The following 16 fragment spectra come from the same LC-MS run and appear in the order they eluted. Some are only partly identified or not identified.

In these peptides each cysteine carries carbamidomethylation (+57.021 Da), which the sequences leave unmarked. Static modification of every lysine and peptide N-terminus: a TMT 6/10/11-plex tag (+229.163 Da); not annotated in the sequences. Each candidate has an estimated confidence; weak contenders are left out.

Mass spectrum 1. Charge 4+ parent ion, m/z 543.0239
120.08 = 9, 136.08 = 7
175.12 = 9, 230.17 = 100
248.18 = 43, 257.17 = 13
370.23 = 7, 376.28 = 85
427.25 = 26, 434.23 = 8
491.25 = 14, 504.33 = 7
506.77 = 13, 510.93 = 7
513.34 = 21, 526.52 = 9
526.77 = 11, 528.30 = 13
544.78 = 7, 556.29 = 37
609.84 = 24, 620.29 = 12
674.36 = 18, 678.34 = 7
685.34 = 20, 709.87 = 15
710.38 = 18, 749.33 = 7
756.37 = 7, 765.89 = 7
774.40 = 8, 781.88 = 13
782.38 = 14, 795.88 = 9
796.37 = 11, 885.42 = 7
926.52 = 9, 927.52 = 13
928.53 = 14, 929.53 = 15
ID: M[+15.9949]GGEEAEIRFCEHK at M+2 [99%]
Matched peaks: {"230.17": "intact tag", "376.28": "y1+", "556.29": "b4-CH4SO+", "427.25": "b3-CH4SO+", "609.84": "y7++", "513.34": "y2+", "685.34": "b5-CH4SO+", "710.38": "y9++ iso1", "674.36": "y8++", "709.87": "y9++", "491.25": "b3+", "257.17": "y2++", "620.29": "b4+", "526.77": "precursor-CH4SO++++ iso1", "120.08": "imm. F", "526.52": "precursor-CH4SO++++", "774.40": "y10++", "434.23": "b2+", "544.78": "y6-NH3++", "370.23": "b2-CH4SO+", "749.33": "b5+", "756.37": "b6-CH4SO+", "885.42": "b7-CH4SO+"}

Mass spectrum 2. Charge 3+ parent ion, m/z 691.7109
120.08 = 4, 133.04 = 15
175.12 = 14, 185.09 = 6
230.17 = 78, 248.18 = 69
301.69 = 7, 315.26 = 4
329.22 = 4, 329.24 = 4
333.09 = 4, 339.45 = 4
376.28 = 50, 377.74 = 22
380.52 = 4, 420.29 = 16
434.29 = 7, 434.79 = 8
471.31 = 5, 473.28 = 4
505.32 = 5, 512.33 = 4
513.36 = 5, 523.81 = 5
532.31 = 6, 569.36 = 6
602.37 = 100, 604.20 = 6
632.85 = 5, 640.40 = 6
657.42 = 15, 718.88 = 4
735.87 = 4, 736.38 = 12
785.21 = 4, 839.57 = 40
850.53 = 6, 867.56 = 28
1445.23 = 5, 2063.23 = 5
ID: RLSAPLPSSCGDPEK at M+1 [90%]
Matched peaks: {"602.37": "y3+", "230.17": "intact tag", "376.28": "y1+", "839.57": "a6+", "867.56": "b6+", "377.74": "b5++", "657.42": "b4+", "133.04": "imm. C(cam)", "434.79": "b6++ iso1", "434.29": "b6++", "301.69": "y3++", "604.20": "internal-PSSCGD", "640.40": "b4-NH3+", "850.53": "b6-NH3+", "569.36": "b3-NH3+", "185.09": "internal-PS", "505.32": "y2+", "333.09": "internal-CGD", "329.22": "b4++"}

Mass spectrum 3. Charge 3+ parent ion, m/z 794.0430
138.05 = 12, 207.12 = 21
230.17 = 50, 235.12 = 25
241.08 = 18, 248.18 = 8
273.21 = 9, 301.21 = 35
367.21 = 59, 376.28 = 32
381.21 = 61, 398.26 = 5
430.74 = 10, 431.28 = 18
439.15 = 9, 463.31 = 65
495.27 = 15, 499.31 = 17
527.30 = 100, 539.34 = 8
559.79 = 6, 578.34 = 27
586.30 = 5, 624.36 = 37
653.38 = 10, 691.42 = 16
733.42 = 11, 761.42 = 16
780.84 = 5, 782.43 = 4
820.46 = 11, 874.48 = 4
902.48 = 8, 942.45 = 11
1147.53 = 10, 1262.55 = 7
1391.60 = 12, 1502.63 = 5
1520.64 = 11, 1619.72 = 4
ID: APEPHVEEDD[-18.0106]DDELDSK [30%] or APEPHVEEDDD[-18.0106]DELDSK [30%] or APEPHVEEDDDD[-18.0106]ELDSK [25%] or APEPHVEED[-18.0106]DDDELDSK [5%]
Matched peaks, taking the likeliest candidate: {"527.30": "b3+", "463.31": "y2+", "381.21": "b5++", "230.17": "intact tag", "624.36": "b4+", "301.21": "b1+", "376.28": "y1+", "578.34": "y3+", "235.12": "internal-PH", "207.12": "internal-PH-CO", "499.31": "a3+", "761.42": "b5+", "691.42": "y4+", "495.27": "b7++", "1391.60": "y10+", "1520.64": "y11+", "820.46": "y5+", "733.42": "a5+", "1147.53": "y8+", "430.74": "b6++", "273.21": "a1+", "1262.55": "y9+", "559.79": "b8++", "780.84": "b12++", "1502.63": "y11-H2O+", "398.26": "b2+", "1619.72": "y12+"}

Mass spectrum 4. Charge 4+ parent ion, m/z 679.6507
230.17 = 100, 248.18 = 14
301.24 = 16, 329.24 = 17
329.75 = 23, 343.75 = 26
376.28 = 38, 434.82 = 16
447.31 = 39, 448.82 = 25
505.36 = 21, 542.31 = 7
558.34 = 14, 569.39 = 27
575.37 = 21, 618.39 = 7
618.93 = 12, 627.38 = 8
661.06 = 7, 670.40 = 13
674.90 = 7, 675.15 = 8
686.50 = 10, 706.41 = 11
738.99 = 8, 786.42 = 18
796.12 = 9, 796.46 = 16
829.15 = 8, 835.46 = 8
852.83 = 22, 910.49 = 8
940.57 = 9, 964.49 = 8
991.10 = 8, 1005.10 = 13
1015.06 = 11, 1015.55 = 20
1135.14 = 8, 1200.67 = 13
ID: VKPLLQVTRQEEEMQAK at M+1 [99%]
Matched peaks: {"230.17": "intact tag", "447.31": "y2+", "376.28": "y1+", "569.39": "b6++", "343.75": "b2++", "448.82": "b4++", "575.37": "y3+", "505.36": "b5++", "1015.55": "y15++ iso1", "329.24": "b1+", "301.24": "a1+", "796.46": "y16+++ iso1", "558.34": "y3-NH3+", "670.40": "b13+++", "1005.10": "b13++", "618.93": "b7++", "706.41": "y4+", "1015.06": "y15++", "686.50": "b2+", "796.12": "y16+++", "940.57": "b12++", "627.38": "b12+++", "675.15": "precursor-NH3++++", "835.46": "y5+", "738.99": "b9-NH3++", "964.49": "y6+", "674.90": "precursor-H2O++++"}

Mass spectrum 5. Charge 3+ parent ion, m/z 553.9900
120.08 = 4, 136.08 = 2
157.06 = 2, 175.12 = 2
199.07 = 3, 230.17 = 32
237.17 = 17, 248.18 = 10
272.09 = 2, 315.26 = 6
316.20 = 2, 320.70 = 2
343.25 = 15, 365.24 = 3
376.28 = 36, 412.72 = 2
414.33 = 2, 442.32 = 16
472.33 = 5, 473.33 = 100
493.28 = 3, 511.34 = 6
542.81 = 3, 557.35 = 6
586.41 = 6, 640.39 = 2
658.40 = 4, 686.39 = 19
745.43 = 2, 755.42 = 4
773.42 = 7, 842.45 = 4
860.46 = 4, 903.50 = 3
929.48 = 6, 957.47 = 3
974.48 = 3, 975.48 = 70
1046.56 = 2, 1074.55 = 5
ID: LVSES[+27.9949]SDVLPK [55%] or LVS[+27.9949]ESSDVLPK [30%]
Matched peaks, taking the likeliest candidate: {"473.33": "y2+", "975.48": "b7+", "376.28": "y1+", "230.17": "intact tag", "237.17": "y2++", "442.32": "b2+", "343.25": "b1+", "773.42": "b5+", "586.41": "y3+", "511.34": "b3-H2O+", "315.26": "a1+", "1074.55": "b8+", "658.40": "b4+", "755.42": "b5-H2O+", "842.45": "b6-H2O+", "860.46": "b6+", "493.28": "y7-NH3++", "957.47": "b7-H2O+", "640.39": "b4-H2O+", "414.33": "a2+", "1046.56": "a8+", "745.43": "a5+"}

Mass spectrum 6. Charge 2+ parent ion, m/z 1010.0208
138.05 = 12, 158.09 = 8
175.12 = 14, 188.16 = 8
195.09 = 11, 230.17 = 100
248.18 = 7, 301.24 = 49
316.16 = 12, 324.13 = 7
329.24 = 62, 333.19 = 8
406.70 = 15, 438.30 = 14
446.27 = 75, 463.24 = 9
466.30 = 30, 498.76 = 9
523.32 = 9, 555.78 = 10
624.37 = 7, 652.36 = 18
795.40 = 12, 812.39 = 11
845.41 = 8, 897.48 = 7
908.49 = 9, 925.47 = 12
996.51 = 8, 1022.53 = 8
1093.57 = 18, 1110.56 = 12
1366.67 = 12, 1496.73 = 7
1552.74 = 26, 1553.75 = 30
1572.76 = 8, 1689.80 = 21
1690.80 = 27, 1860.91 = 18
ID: VHGECIANLSFDITGR at M+1 [99%]
Matched peaks: {"230.17": "intact tag", "446.27": "y4+", "329.24": "b1+", "301.24": "a1+", "466.30": "b2+", "1553.75": "y14+ iso1", "1690.80": "y15+ iso1", "1552.74": "y14+", "1689.80": "y15+", "652.36": "b4+", "1093.57": "y10+", "175.12": "y1+", "438.30": "a2+", "1366.67": "y12+", "316.16": "y3-NH3+", "795.40": "y7+", "925.47": "b6+", "1110.56": "b8+", "812.39": "b5+", "195.09": "internal-HG", "555.78": "b8++", "908.49": "y8+", "523.32": "b3+", "1572.76": "b12+", "845.41": "y15++", "996.51": "b7+", "333.19": "y3+", "158.09": "y1-NH3+", "1022.53": "y9+", "897.48": "a6+", "324.13": "internal-HGE", "624.37": "a4+"}

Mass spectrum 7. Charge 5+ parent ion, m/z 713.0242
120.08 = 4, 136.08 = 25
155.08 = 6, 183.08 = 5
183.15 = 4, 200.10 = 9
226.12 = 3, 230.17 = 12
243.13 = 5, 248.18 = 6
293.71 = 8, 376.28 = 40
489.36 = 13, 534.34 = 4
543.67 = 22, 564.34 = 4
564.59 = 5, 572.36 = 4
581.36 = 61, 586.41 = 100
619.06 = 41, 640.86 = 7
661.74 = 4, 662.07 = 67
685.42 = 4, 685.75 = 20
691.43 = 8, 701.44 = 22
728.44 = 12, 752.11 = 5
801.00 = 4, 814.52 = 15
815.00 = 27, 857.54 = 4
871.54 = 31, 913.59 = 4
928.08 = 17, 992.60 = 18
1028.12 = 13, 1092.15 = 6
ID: KGIIRPGTAFELLEAQAATGYVIDPIK at M+2 [99%]
Matched peaks: {"586.41": "y3+", "662.07": "b14+++", "581.36": "b12+++", "619.06": "b13+++", "376.28": "y1+", "871.54": "b12++", "815.00": "b11++", "136.08": "imm. Y", "543.67": "b11+++", "701.44": "y4+", "685.75": "b15+++", "992.60": "b14++", "928.08": "b13++", "814.52": "y5+", "489.36": "y2+", "1028.12": "b15++", "230.17": "intact tag", "728.44": "b16+++", "200.10": "internal-AQ", "293.71": "y3++", "1092.15": "b16++", "155.08": "internal-PG", "243.13": "internal-EL", "752.11": "b17+++", "120.08": "imm. F", "913.59": "y6+"}

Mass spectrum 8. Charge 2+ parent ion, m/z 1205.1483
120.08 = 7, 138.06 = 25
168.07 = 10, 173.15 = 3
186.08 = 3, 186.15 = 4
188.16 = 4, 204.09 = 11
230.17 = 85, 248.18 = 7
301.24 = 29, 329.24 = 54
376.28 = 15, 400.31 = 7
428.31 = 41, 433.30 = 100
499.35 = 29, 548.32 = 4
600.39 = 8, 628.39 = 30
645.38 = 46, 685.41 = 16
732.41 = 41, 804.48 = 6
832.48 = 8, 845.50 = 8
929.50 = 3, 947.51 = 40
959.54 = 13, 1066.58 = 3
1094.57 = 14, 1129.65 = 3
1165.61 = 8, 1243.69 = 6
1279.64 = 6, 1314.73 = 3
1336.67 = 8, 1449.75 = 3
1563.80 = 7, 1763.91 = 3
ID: VVAEGFDFANGINISPDGK at M+1 [99%]
Matched peaks: {"433.30": "y2+", "230.17": "intact tag", "329.24": "b1+", "645.38": "y4+", "428.31": "b2+", "732.41": "y5+", "947.51": "b7+", "628.39": "b4+", "499.35": "b3+", "301.24": "a1+", "685.41": "b5+", "376.28": "y1+", "1094.57": "b8+", "959.54": "y7+", "600.39": "a4+", "1165.61": "b9+", "1336.67": "b11+", "845.50": "y6+", "832.48": "b6+", "1563.80": "b13+", "400.31": "a2+", "120.08": "imm. F", "804.48": "a6+", "1243.69": "y10+", "1279.64": "b10+", "548.32": "y3+", "1066.58": "a8+", "1129.65": "y9+", "1763.91": "b15+", "1314.73": "y11+", "929.50": "b7-H2O+", "1449.75": "b12+"}

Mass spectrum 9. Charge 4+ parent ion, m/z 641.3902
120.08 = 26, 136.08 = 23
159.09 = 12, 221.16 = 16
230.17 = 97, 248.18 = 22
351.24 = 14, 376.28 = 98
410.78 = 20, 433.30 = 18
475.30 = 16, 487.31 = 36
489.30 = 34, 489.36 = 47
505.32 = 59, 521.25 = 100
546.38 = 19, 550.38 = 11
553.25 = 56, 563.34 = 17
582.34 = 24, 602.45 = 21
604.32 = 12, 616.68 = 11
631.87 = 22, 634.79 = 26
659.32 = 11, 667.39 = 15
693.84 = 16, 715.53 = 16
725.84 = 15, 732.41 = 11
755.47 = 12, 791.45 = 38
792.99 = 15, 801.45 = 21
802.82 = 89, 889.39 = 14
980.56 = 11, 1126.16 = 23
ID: KNFEWVAERVELLLK at M+1 [99%]
Matched peaks: {"376.28": "y1+", "230.17": "intact tag", "489.36": "y2+", "489.30": "b4++", "120.08": "imm. F", "582.34": "b5++", "631.87": "b6++", "602.45": "y3+", "801.45": "b9-NH3++", "715.53": "y4+", "792.99": "y11++", "667.39": "b7++", "351.24": "b2++", "159.09": "imm. W", "550.38": "y7++", "980.56": "b12++"}

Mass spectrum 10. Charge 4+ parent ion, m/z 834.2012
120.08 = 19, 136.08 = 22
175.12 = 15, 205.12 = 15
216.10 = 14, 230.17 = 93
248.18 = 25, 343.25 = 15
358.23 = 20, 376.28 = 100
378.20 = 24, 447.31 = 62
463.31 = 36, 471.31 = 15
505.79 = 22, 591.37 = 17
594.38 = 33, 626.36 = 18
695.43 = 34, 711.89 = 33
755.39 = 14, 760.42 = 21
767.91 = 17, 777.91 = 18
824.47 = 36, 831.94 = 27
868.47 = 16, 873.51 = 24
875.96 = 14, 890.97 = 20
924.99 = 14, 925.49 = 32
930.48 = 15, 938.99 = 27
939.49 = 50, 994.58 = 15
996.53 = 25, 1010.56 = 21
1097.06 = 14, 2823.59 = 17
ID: LGVTCIHIQNGMNLQTLSQGLETFAK at M+2 [65%] or LGVTCIHIQNGMNLQTLSQ[+0.9840]GLETFAK at M+1 [15%] or LGVTCIHIQNGMNLQ[+0.9840]TLSQGLETFAK at M+1 [10%]
Matched peaks, taking the likeliest candidate: {"376.28": "y1+", "230.17": "intact tag", "447.31": "y2+", "824.47": "y5+", "695.43": "y4+", "711.89": "b11++", "594.38": "y3+", "996.53": "b16-H2O++", "873.51": "b6+", "505.79": "b7++", "1010.56": "b7+", "760.42": "b5+", "890.97": "b14++", "120.08": "imm. F", "626.36": "b9++", "767.91": "y12-NH3++", "343.25": "b1+", "994.58": "y7+", "216.10": "internal-SQ"}

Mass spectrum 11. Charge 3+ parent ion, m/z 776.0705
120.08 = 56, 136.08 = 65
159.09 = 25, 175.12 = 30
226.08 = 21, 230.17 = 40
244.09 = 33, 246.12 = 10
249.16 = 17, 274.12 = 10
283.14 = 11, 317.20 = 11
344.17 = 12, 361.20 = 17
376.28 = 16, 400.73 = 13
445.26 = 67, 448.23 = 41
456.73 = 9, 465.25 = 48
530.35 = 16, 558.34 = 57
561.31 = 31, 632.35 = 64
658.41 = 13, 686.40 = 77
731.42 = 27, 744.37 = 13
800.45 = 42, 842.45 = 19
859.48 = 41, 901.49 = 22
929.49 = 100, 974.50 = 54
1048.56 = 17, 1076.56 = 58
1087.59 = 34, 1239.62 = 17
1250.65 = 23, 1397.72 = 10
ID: SQLQNEFYLDQVALSWR [99%]
Mass error: -2.6 ppm
Matched peaks: {"929.49": "b6+", "686.40": "b4+", "445.26": "b2+", "136.08": "imm. Y", "632.35": "y5+", "1076.56": "b7+", "558.34": "b3+", "120.08": "imm. F", "974.50": "y8+", "800.45": "b5+", "448.23": "y3+", "859.48": "y7+", "230.17": "intact tag", "1087.59": "y9+", "244.09": "internal-NE", "561.31": "y4+", "175.12": "y1+", "731.42": "y6+", "159.09": "imm. W", "1250.65": "y10+", "901.49": "a6+", "226.08": "internal-NE-H2O", "842.45": "y7-NH3+", "361.20": "y2+", "1239.62": "b8+", "1048.56": "a7+", "530.35": "a3+", "658.41": "a4+", "344.17": "y2-NH3+", "317.20": "b1+", "274.12": "internal-SW", "246.12": "internal-SW-CO", "1397.72": "y11+"}

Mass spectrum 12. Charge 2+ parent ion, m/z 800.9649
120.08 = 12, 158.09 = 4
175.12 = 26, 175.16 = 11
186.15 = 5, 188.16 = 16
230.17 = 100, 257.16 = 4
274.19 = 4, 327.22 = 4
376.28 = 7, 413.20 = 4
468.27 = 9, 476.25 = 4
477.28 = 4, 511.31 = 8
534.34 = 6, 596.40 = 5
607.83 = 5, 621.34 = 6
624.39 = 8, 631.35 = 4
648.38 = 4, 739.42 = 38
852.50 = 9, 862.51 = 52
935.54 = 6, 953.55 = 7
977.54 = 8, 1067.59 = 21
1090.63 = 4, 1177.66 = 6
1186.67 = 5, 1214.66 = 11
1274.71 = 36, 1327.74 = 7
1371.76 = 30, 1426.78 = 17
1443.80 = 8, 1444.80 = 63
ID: PPSIDLTNFLVR [99%]
Mass error: -2.2 ppm
Matched peaks: {"230.17": "intact tag", "862.51": "y7+", "739.42": "b5+", "1274.71": "y11+", "175.12": "y1+", "1067.59": "b8+", "120.08": "imm. F", "1214.66": "b9+", "852.50": "b6+", "977.54": "y8+", "624.39": "b4+", "511.31": "b3+", "953.55": "b7+", "1327.74": "b10+", "1177.66": "y10+", "534.34": "y4+", "935.54": "b7-H2O+", "596.40": "a4+", "1186.67": "a9+", "257.16": "y2-NH3+", "648.38": "y5+", "158.09": "y1-NH3+", "631.35": "y5-NH3+", "1090.63": "y9+", "274.19": "y2+", "327.22": "b1+", "476.25": "internal-LTNF", "413.20": "internal-PSID"}

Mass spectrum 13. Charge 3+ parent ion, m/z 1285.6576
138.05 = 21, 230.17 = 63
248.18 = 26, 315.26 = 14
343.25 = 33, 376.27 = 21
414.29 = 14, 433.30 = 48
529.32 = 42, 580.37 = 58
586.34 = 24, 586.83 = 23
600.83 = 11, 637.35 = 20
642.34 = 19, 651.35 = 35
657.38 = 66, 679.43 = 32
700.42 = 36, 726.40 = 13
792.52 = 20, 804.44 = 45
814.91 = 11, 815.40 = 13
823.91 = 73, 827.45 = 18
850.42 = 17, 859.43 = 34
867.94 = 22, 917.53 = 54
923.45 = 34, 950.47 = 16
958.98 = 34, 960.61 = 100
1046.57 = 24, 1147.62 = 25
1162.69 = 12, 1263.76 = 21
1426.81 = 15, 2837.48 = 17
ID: INEAFIEM[+15.9949]ATTEDAQAAVDYYTTTPALVFGK [99%]
Mass error: +3.4 ppm
Matched peaks: {"960.61": "y7+", "657.38": "b4+", "230.17": "intact tag", "580.37": "y3+", "917.53": "b6+", "433.30": "y2+", "804.44": "b5+", "343.25": "b1+", "679.43": "y4+", "586.34": "b3+", "1046.57": "b7+", "1263.76": "y10+", "376.27": "y1+", "792.52": "y5+", "1426.81": "y11+", "315.26": "a1+", "1162.69": "y9+"}

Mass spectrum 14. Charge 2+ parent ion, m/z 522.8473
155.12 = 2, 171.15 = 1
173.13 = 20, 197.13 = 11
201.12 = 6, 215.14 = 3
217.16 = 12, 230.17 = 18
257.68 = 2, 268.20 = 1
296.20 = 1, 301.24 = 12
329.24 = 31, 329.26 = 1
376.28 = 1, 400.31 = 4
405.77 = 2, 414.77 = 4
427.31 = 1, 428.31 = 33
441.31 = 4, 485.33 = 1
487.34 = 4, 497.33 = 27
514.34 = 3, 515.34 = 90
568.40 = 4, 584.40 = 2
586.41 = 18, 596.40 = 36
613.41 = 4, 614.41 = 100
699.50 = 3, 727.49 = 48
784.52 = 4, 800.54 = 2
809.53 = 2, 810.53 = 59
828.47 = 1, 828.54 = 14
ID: VVSVLTVV [99%]
Mass error: +0.7 ppm
Matched peaks: {"614.41": "b4+", "515.34": "b3+", "810.53": "b6-H2O+", "727.49": "b5+", "596.40": "b4-H2O+", "428.31": "b2+", "329.24": "b1+", "497.33": "b3-H2O+", "173.13": "internal-TV-CO", "230.17": "intact tag", "586.41": "a4+", "828.54": "b6+", "301.24": "a1+", "217.16": "y2+", "197.13": "internal-LT-H2O", "201.12": "internal-TV", "487.34": "a3+", "400.31": "a2+", "215.14": "internal-LT", "699.50": "a5+", "514.34": "precursor-NH3++", "800.54": "a6+"}

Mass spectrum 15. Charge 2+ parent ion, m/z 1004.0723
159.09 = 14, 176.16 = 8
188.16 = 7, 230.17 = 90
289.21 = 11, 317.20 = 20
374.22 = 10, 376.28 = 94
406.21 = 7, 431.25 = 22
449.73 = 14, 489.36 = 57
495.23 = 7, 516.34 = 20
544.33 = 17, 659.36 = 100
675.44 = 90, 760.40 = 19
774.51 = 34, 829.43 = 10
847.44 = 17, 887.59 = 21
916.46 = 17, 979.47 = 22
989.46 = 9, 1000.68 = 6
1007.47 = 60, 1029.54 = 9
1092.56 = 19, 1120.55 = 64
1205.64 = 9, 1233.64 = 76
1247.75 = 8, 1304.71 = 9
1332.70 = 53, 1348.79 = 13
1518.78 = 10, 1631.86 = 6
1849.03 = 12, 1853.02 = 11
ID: SGGLDTSCILVWLK [99%]
Mass error: +1.2 ppm
Matched peaks: {"659.36": "b5+", "376.28": "y1+", "230.17": "intact tag", "675.44": "y3+", "1233.64": "b10+", "1120.55": "b9+", "1007.47": "b8+", "489.36": "y2+", "1332.70": "b11+", "774.51": "y4+", "979.47": "a8+", "431.25": "b3+", "887.59": "y5+", "516.34": "a4+", "317.20": "b1+", "760.40": "b6+", "1092.56": "a9+", "847.44": "b7+", "544.33": "b4+", "159.09": "imm. W", "1348.79": "y9+", "289.21": "a1+", "374.22": "b2+", "1518.78": "b12+", "829.43": "b7-H2O+", "1304.71": "a11+", "1205.64": "a10+", "989.46": "b8-H2O+", "1247.75": "y8+", "1000.68": "y6+", "1631.86": "b13+"}

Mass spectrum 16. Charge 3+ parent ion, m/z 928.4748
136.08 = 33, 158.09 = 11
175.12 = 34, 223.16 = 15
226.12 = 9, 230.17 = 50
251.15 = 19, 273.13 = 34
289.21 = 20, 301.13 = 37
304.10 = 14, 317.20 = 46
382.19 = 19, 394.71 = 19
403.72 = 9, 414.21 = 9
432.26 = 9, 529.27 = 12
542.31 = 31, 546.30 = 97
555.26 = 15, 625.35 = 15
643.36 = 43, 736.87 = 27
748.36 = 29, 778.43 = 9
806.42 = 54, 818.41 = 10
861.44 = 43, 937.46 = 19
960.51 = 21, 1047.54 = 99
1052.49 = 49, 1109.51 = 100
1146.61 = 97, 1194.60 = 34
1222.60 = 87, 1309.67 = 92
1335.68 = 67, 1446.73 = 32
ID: SPQTYMDGLLHYVSVISDNSGLR at M+2 [99%]
Matched peaks: {"1109.51": "b8+", "1047.54": "y10+", "1146.61": "y11+", "546.30": "y5+", "1309.67": "y12+", "1222.60": "b9+", "1335.68": "b10+", "806.42": "b5+", "230.17": "intact tag", "1052.49": "b7+", "317.20": "b1+", "861.44": "y8+", "643.36": "b4+", "301.13": "internal-HY", "1194.60": "a9+", "175.12": "y1+", "273.13": "internal-HY-CO", "136.08": "imm. Y", "1446.73": "y13+", "542.31": "b3+", "748.36": "y7+", "736.87": "b11++", "960.51": "y9+", "289.21": "a1+", "251.15": "internal-LH", "937.46": "b6+", "223.16": "internal-LH-CO", "625.35": "b4-H2O+", "304.10": "internal-MDG", "529.27": "y5-NH3+", "158.09": "y1-NH3+", "818.41": "b12++", "432.26": "y4+", "226.12": "internal-PQ", "778.43": "a5+", "414.21": "internal-LHY"}

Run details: The analysed material came from Homo sapiens. Sample details: material: lung tissue; clinical group: never-smoker lung adenocarcinoma without EGFR or ALK alteration; extract: tryptic peptides, high-pH reversed-phase fraction, global proteome; fraction: 21. Cleavage enzyme: trypsin. Mass spectrometer: Q Exactive. Fragmentation method: HCD.